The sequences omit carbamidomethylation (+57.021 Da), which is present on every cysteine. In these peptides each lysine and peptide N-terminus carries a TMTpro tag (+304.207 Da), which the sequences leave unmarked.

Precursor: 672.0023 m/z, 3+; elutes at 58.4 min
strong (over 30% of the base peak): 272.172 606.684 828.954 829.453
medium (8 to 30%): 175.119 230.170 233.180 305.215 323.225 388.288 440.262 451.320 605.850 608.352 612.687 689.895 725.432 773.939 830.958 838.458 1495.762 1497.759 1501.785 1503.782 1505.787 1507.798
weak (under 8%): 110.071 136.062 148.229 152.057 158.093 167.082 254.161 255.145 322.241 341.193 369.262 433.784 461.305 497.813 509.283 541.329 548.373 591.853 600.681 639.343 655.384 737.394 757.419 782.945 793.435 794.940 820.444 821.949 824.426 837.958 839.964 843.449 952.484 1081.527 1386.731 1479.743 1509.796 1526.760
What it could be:
#1 KEQSEVS[+79.9663]VS[+79.9663]PR: 0.99
Molecular formula: C67[13C]14H140N18[15N]4O32P2
Theoretical neutral mass: 2012.9830 Da
Explained intensity: 27%
Backbone bonds with an ion: 8 of 10
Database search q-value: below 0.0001
Protein: Arginine/serine-rich coiled-coil protein 2 (RSRC2, Q7L4I2)
Residues: 24-34
Organism: Homo sapiens
Precursor neutral mass: 2012.985 Da
Order not fixed by the main ion series: S7-S9
What each peak is:
- 158.093: y1-NH3
- 175.119: y1
- 254.161: y2-H2O
- 255.145: y2-NH3
- 272.172: y2
- 305.215: cleaved tag
- 341.193: y3-H3PO4
- 369.262: b1++
- 433.784: b2++
- 440.262: y4-H3PO4
- 497.813: b3++
- 541.329: b4++
- 605.850: b5++
- 639.343: prec-H3PO4+++
- 655.384: b6++
- 689.895: b7-H3PO4++

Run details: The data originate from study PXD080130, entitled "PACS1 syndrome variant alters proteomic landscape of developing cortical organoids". Sample organism: Homo sapiens. Recorded for this sample: material: cortical organoids. Peptides were produced with trypsin as the protease. The instrument was Orbitrap Fusion Lumos, and the fragmentation method was HCD.